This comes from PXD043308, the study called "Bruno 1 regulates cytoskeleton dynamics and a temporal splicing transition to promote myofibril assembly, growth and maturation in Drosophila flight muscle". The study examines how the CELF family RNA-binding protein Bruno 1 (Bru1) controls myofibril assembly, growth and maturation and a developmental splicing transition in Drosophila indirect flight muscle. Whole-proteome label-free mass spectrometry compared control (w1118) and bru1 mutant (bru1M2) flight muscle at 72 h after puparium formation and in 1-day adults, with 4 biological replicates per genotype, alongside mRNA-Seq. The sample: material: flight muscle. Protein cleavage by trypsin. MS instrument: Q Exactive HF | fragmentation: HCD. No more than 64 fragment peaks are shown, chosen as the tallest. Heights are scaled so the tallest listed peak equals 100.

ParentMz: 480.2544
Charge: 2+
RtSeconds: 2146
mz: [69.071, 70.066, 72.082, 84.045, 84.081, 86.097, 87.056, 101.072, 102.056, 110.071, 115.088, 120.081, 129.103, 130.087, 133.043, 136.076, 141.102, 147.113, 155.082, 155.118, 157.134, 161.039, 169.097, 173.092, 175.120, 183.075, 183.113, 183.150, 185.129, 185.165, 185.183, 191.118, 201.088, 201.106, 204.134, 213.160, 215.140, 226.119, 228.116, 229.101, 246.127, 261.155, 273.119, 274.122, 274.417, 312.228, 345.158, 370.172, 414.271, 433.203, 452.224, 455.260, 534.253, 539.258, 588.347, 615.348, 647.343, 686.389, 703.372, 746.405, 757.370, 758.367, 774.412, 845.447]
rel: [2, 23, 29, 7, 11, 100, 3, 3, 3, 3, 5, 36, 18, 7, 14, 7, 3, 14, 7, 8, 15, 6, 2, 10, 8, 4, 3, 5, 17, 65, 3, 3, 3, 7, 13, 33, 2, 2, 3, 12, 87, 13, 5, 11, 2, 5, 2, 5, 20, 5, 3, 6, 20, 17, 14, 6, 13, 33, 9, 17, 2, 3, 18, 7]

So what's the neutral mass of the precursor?
First m/z − 1.00728, then × 2: 958.494 Da.

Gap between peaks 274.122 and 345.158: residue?
Spacing 71.036 -> alanine (A), residue mass 71.037.

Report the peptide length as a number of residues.
It has 9 residues.

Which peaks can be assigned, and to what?
70.07 is imm P; 84.08 is imm K-NH3; 86.10 is imm L/I; 87.06 is imm N; 129.10 is y1-H2O; 130.09 is y1-NH3; 133.04 is a1; 147.11 is y1; 204.13 is y2; 246.13 is a2; 273.12 is internal ASN; 274.12 is b2; 345.16 is b3; 370.17 is internal ASNP; 414.27 is y4; 615.35 is y6; 686.39 is y7

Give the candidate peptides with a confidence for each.
C(cam)IASNPIGK, very strong
Looks chimeric with: VIVITGDNK [z=2] - 213.16 is b2; 261.16 is y2; 312.23 is b3; 433.20 is y4; 534.25 is y5; 746.41 is y7